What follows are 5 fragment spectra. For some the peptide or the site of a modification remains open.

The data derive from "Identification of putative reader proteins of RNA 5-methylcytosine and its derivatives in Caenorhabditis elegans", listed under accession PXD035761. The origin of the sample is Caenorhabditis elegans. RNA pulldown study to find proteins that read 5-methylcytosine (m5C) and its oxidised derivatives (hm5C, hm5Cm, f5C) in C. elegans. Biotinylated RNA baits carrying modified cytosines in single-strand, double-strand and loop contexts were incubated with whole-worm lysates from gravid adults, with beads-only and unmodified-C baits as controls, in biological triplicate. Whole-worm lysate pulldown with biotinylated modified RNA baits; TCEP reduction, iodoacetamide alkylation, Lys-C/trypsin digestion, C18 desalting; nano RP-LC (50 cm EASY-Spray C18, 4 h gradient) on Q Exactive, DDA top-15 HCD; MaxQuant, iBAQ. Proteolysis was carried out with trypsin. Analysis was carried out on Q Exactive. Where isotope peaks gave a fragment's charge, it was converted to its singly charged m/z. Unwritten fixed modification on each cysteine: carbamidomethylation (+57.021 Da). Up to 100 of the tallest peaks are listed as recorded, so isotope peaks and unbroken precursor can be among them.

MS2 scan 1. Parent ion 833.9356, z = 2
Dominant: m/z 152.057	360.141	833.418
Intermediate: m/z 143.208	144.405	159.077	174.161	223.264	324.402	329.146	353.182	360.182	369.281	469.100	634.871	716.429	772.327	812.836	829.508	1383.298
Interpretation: GTSTFDGTAIASAVLQK
Match confidence: uncertain
Other contenders: none close
Annotation:
159.08 → b2+
329.15 → b4-H2O+
716.43 → y7+
829.51 → y8+

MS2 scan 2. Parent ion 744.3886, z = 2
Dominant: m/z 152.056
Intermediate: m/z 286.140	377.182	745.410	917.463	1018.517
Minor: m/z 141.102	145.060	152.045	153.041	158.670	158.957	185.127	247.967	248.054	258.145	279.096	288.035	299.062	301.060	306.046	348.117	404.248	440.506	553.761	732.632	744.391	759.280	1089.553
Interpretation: DGILATGGGINDGTVK
Match confidence: probable
Other contenders: none close
Bond coverage: 5 of 15; Taxon: Caenorhabditis elegans; Residues the ladder does not order: D1-I3, G7-D12, G13-K16
Annotation:
145.06 → a2+
258.15 → a3+
286.14 → b3+
404.25 → y4+
744.39 → prec++
917.46 → y10+
1018.52 → y11+
1089.55 → y12+

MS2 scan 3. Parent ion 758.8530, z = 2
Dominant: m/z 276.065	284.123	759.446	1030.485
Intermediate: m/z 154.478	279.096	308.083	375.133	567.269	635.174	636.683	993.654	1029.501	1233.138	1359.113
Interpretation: DCVLALYDYQEK
Match confidence: probable
Other contenders: none close
Bond coverage: 4 of 11; Taxon: Caenorhabditis elegans; Residues the ladder does not order: D1-C2, A5-D8, Y9-K12
Annotation:
276.07 → b2+
279.10 → internal-YD
375.13 → b3+
567.27 → y4+
1029.50 → y8+

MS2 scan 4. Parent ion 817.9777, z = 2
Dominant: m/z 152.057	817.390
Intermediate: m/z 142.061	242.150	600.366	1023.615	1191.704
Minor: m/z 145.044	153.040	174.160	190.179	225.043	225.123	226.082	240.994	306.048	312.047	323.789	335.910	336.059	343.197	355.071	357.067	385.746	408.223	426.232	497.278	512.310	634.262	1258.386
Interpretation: IQTTPAPLNVPVVASK
Match confidence: probable
Other contenders: none close
Bond coverage: 5 of 15; Taxon: Caenorhabditis elegans; Residues the ladder does not order: I1-Q2, P5-A6, P7-V10, P11-K16
Annotation:
225.12 → b2-NH3+
242.15 → b2+
343.20 → b3+
426.23 → b4-H2O+
512.31 → y10++
600.37 → y6+
1023.62 → y10+
1191.70 → y12+

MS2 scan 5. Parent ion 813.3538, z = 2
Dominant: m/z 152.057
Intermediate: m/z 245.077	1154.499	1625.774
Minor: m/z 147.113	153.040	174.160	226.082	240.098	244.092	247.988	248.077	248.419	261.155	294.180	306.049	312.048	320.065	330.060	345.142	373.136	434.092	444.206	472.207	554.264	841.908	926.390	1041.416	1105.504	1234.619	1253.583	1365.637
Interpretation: GADEVLDNEEMEFK
Match confidence: secure
Other contenders: none close
Bond coverage: 8 of 13; Taxon: Caenorhabditis elegans; Residues the ladder does not order: G1-D3, N8-E10, M11-E12
Annotation:
147.11 → y1+
226.08 → b3-H2O+
244.09 → b3+
294.18 → y2+
345.14 → a4+
373.14 → b4+
444.21 → a5+
472.21 → b5+
554.26 → y4+
926.39 → y7+
1041.42 → y8+
1154.50 → y9+
1253.58 → y10+